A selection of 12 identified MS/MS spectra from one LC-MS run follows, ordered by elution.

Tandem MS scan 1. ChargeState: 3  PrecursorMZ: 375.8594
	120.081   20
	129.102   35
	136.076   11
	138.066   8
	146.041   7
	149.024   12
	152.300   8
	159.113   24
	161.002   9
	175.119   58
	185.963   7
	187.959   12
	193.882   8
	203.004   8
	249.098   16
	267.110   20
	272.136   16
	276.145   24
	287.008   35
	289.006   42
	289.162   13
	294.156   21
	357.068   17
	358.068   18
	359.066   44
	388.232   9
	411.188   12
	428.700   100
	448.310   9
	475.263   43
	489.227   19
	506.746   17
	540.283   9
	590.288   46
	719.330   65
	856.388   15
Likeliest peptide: LGVHEDSVNR (secure)
Molecular formula: C46H76N16O17; Precursor mass error: -0.9 ppm; Intensity explained: 52%; Order taken from the database: G2-V3
Fragment ions:
mz,ion
175.12,y1
289.16,y2
388.23,y3
475.26,y4
590.29,y5
719.33,y6
856.39,y7
428.70,y7++
506.75,y9++
272.14,y2-NH3
249.10,internal HE-H2O
267.11,internal HE
294.16,internal GVH

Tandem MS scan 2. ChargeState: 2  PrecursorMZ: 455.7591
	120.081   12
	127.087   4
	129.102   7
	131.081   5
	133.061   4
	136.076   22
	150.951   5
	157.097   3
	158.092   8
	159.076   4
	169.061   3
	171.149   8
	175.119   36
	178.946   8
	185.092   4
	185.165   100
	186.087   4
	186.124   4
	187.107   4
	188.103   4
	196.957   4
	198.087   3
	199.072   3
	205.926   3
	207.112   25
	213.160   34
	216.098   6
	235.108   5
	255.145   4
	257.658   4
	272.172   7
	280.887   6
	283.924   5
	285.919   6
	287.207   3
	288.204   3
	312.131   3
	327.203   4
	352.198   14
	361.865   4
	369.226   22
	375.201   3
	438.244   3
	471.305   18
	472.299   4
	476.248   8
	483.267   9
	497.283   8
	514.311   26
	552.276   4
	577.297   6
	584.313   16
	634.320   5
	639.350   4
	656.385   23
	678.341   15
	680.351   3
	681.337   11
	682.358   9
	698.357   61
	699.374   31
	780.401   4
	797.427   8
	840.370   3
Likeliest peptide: LVNTNPPR (secure)
Molecular formula: C39H67N13O12; Precursor mass error: +0.5 ppm; Intensity explained: 51%; Source protein: Uncharacterized protein (PTSG_13053, F2UPR6); Species: Salpingoeca rosetta; Order taken from the database: none
Fragment ions:
mz,ion
175.12,y1
272.17,y2
369.23,y3
483.27,y4
584.31,y5
698.36,y6
797.43,y7
213.16,b2
327.20,b3
639.35,b6
158.09,y1-NH3
255.15,y2-NH3
352.20,y3-NH3
680.35,y6-H2O
681.34,y6-NH3
780.40,y7-NH3
185.17,a2
188.10,internal NT-CO
198.09,internal NT-H2O
216.10,internal NT

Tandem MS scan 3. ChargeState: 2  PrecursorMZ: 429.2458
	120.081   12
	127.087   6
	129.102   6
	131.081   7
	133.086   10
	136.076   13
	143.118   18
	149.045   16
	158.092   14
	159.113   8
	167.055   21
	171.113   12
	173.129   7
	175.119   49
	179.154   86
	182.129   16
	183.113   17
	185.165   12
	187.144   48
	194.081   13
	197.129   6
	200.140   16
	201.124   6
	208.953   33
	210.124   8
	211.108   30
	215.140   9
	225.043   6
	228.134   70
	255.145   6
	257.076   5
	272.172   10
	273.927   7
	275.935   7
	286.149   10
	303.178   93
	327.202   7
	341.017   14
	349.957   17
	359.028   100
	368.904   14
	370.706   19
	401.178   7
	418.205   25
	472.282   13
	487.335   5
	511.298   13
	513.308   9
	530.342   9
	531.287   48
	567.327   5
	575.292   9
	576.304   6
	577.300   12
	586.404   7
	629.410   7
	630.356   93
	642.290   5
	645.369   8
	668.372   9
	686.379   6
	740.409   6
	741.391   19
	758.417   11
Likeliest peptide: VQVLDGAR (secure)
Molecular formula: C36H64N12O12; Precursor mass error: +0.4 ppm; Intensity explained: 43%; Source protein: CBM21 domain-containing protein (PTSG_01115, F2U0V0); Species: Salpingoeca rosetta; Order taken from the database: G6-A7
Fragment ions:
mz,ion
175.12,y1
303.18,y3
418.21,y4
531.29,y5
630.36,y6
758.42,y7
228.13,b2
327.20,b3
158.09,y1-NH3
286.15,y3-NH3
401.18,y4-NH3
740.41,y7-H2O
741.39,y7-NH3
370.71,y7-H2O++
210.12,b2-H2O
211.11,b2-NH3
200.14,a2

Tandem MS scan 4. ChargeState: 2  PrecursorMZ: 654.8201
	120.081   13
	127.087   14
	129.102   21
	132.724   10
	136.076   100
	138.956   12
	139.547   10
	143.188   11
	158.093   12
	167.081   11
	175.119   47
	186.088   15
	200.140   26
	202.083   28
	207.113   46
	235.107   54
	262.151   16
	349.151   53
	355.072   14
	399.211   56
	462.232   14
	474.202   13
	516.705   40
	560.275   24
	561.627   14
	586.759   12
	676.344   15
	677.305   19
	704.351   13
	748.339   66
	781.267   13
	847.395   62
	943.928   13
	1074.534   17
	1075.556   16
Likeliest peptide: YANIVAYDHSR (secure)
Molecular formula: C58H85N17O18; Precursor mass error: -0.2 ppm; Intensity explained: 63%; Source protein: protein-tyrosine-phosphatase (PTSG_01317, F2TZZ9); Species: Salpingoeca rosetta; Order taken from the database: Y1-A2, Y7-D8
Fragment ions:
mz,ion
175.12,y1
262.15,y2
399.21,y3
677.31,y5
748.34,y6
847.40,y7
1074.53,y9
235.11,b2
349.15,b3
462.23,b4
158.09,y1-NH3
207.11,a2
186.09,internal AN
136.08,imm. Y

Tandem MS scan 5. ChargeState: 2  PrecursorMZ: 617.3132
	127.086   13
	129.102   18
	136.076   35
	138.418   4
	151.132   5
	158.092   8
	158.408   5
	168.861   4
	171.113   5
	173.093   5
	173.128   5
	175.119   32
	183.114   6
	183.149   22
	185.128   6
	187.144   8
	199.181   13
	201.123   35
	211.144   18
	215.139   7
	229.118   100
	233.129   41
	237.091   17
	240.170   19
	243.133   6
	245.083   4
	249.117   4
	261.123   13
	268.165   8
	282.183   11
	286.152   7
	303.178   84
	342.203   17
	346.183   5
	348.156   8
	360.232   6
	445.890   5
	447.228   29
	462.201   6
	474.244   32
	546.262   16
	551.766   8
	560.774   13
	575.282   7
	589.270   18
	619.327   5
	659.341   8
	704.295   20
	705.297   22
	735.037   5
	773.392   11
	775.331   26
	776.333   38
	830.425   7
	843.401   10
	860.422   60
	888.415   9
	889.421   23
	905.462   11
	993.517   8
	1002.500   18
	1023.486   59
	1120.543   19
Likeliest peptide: IPYSNIQDQR (secure)
Molecular formula: C53H84N16O18; Precursor mass error: -2.5 ppm; Intensity explained: 39%; Source protein: Calmodulin (PTSG_11815, F2TZI2); Species: Salpingoeca rosetta; Order taken from the database: Q7-D8
Fragment ions:
mz,ion
175.12,y1
303.18,y2
546.26,y4
659.34,y5
773.39,y6
860.42,y7
1023.49,y8
1120.54,y9
560.77,y9++
211.14,b2
575.28,b5
158.09,y1-NH3
286.15,y2-NH3
843.40,y7-NH3
551.77,y9-H2O++
183.15,a2
348.16,internal PYS
462.20,internal PYSN
136.08,imm. Y

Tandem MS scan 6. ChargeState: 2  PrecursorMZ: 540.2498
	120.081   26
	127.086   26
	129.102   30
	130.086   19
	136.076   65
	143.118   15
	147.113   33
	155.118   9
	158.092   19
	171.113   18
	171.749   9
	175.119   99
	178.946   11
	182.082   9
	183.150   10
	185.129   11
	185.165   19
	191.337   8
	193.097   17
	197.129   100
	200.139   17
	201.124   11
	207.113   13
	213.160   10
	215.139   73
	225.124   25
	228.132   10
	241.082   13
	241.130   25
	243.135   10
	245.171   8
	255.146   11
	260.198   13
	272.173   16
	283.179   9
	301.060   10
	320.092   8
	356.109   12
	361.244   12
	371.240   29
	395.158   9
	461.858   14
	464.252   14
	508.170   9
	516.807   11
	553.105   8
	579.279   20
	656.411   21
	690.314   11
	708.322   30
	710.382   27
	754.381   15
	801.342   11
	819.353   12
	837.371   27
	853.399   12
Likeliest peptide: ELEEDCTIK (probable)
Source protein: threonine--tRNA ligase (PTSG_08435, F2UJP0); Species: Salpingoeca rosetta
Fragment ions:
mz,ion
147.11,y1
260.20,y2
361.24,y3
464.25,y4
579.28,y5
708.32,y6
837.37,y7
243.14,b2
129.10,y1-H2O
130.09,y1-NH3
690.31,y6-H2O
819.35,y7-H2O
225.12,b2-H2O
215.14,a2
320.09,internal DCT

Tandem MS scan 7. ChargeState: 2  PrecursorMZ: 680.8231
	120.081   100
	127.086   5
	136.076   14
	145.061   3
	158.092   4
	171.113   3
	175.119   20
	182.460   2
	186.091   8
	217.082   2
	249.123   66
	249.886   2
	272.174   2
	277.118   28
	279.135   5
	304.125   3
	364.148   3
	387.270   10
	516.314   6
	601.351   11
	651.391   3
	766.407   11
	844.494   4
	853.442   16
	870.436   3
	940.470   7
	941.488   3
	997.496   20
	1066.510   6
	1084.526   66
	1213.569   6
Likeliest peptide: FESGSSSYEIVR (secure)
Molecular formula: C59H89N15O22; Precursor mass error: +0.7 ppm; Intensity explained: 88%; Source protein: Intraflagellar transport protein 122 homolog (PTSG_11988, F2U4R0); Species: Salpingoeca rosetta; Order taken from the database: S7-Y8, I10-V11
Fragment ions:
mz,ion
175.12,y1
387.27,y3
516.31,y4
766.41,y6
853.44,y7
940.47,y8
997.50,y9
1084.53,y10
1213.57,y11
277.12,b2
364.15,b3
158.09,y1-NH3
1066.51,y10-H2O
249.12,a2
145.06,internal SG
217.08,internal ES
120.08,imm. F
136.08,imm. Y

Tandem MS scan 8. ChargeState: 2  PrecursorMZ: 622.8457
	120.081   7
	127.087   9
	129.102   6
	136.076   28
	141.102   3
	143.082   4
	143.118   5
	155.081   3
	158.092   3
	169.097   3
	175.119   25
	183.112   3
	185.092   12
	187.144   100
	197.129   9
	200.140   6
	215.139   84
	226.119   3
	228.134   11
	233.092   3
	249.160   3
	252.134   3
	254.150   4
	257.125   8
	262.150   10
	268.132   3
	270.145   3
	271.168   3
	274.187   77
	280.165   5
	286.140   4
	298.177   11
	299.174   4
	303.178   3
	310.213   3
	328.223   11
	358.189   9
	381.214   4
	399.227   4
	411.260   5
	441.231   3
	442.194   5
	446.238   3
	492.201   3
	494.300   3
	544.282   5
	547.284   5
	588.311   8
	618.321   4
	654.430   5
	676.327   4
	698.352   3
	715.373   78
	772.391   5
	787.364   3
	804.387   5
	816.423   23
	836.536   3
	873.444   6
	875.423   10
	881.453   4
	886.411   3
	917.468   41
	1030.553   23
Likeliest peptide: TLLTTPATGDVR (secure)
Molecular formula: C53H93N15O19; Precursor mass error: -0.3 ppm; Intensity explained: 69%; Source protein: ubiquitinyl hydrolase 1 (PTSG_07883, F2UGL5); Species: Salpingoeca rosetta; Order taken from the database: T1-L2, G9-D10
Fragment ions:
mz,ion
175.12,y1
274.19,y2
446.24,y4
547.28,y5
618.32,y6
715.37,y7
358.19,y7++
816.42,y8
917.47,y9
1030.55,y10
215.14,b2
328.22,b3
158.09,y1-NH3
698.35,y7-NH3
197.13,b2-H2O
310.21,b3-H2O
411.26,b4-H2O
187.14,a2
141.10,internal PA-CO
169.10,internal PA
252.13,internal TPA-H2O
270.15,internal TPA
442.19,internal PATGD

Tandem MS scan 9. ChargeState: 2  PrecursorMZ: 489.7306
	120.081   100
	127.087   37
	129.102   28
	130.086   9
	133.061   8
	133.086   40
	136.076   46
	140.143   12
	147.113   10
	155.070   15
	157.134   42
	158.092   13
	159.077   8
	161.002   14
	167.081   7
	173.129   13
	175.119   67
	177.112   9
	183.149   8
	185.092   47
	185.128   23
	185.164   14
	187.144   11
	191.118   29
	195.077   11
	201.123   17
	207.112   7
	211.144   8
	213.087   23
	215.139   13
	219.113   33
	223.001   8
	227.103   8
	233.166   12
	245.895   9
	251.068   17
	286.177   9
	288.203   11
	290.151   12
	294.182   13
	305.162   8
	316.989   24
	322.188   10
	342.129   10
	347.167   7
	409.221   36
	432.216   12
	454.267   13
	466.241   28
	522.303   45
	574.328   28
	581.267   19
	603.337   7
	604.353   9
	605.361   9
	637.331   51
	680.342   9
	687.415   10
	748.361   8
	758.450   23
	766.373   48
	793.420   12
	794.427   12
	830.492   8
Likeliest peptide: DPEDLSFR (secure)
Molecular formula: C42H63N11O16; Precursor mass error: +1.2 ppm; Intensity explained: 39%; Source protein: Crk-like protein (PTSG_05410, F2UAC8); Species: Salpingoeca rosetta; Order taken from the database: none
Fragment ions:
mz,ion
175.12,y1
322.19,y2
409.22,y3
522.30,y4
637.33,y5
766.37,y6
432.22,y7++
213.09,b2
342.13,b3
158.09,y1-NH3
305.16,y2-NH3
748.36,y6-H2O
195.08,b2-H2O
185.09,a2
120.08,imm. F

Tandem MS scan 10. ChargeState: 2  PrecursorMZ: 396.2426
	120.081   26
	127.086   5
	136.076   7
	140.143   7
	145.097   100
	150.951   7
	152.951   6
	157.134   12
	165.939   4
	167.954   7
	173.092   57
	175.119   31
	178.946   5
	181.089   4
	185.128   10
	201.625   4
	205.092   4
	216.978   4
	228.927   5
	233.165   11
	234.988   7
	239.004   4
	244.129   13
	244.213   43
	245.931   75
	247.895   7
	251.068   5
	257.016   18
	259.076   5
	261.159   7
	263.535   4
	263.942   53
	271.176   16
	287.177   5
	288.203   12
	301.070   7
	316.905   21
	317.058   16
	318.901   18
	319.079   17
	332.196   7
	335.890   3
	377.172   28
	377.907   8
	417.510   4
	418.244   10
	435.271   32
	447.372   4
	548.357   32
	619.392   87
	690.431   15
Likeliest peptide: TAALFLR (secure)
Molecular formula: C37H62N10O9; Precursor mass error: +0.7 ppm; Intensity explained: 53%; Source protein: Nucleolar pre-ribosomal-associated protein 1 N-terminal domain-containing protein (PTSG_03695, F2U6B7); Species: Salpingoeca rosetta; Order taken from the database: none
Fragment ions:
mz,ion
175.12,y1
288.20,y2
435.27,y3
548.36,y4
619.39,y5
690.43,y6
173.09,b2
244.13,b3
271.18,y2-NH3
418.24,y3-NH3
145.10,a2
157.13,internal AL-CO
185.13,internal AL
233.17,internal LF-CO
261.16,internal LF
332.20,internal ALF
120.08,imm. F

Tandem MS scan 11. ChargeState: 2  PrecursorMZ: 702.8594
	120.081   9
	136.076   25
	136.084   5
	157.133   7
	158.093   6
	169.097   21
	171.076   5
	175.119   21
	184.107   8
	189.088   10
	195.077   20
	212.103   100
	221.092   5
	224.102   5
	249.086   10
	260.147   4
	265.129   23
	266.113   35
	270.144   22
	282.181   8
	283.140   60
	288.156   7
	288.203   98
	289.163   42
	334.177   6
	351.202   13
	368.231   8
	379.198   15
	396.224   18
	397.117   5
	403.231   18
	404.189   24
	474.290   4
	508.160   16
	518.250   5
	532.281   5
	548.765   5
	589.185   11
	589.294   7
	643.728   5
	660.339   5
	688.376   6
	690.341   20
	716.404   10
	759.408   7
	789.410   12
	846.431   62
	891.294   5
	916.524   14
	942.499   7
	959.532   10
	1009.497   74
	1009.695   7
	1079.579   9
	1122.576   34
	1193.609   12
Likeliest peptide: NPALYGVTADDLR (secure)
Molecular formula: C61H97N17O21; Precursor mass error: -0.2 ppm; Intensity explained: 70%; Source protein: RNA helicase (PTSG_10952, F2US99); Species: Salpingoeca rosetta; Order taken from the database: N1-P2, A9-D10
Fragment ions:
mz,ion
175.12,y1
288.20,y2
403.23,y3
589.29,y5
690.34,y6
789.41,y7
846.43,y8
1009.50,y9
1122.58,y10
1193.61,y11
212.10,b2
283.14,b3
396.22,b4
158.09,y1-NH3
195.08,b2-NH3
265.13,b3-H2O
266.11,b3-NH3
379.20,b4-NH3
184.11,a2
368.23,a4
169.10,internal PA
221.09,internal YG
282.18,internal PAL
334.18,internal LYG
136.08,imm. Y

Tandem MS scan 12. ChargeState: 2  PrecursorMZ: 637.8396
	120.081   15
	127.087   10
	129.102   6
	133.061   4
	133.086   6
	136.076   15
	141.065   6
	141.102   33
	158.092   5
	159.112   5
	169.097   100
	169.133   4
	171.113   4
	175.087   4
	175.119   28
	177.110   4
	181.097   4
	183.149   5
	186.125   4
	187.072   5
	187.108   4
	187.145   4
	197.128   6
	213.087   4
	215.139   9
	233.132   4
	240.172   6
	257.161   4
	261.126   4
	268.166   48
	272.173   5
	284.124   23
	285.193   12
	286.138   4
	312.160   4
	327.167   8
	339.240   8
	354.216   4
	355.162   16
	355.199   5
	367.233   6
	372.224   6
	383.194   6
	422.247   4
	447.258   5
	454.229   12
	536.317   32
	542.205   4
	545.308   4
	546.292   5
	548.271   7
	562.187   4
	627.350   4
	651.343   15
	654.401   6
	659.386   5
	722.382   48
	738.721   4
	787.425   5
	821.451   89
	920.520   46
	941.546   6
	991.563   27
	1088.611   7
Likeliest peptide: ADPAVVADYVVR (secure)
Molecular formula: C57H91N15O18; Precursor mass error: -1.6 ppm; Intensity explained: 73%; Source protein: Kinase subdomain-containing protein (PTSG_06682, F2UFP7); Species: Salpingoeca rosetta; Order taken from the database: A1-D2, Y9-V11
Fragment ions:
mz,ion
175.12,y1
536.32,y4
651.34,y5
722.38,y6
821.45,y7
920.52,y8
991.56,y9
1088.61,y10
187.07,b2
284.12,b3
355.16,b4
454.23,b5
158.09,y1-NH3
257.16,y2-NH3
327.17,a4
141.10,internal PA-CO
169.10,internal PA
171.11,internal AV
213.09,internal DP
268.17,internal PAV
286.14,internal VAD
367.23,internal PAVV
383.19,internal DPAV
136.08,imm. Y

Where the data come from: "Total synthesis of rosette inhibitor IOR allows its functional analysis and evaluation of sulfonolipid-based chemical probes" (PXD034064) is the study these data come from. Digested with trypsin.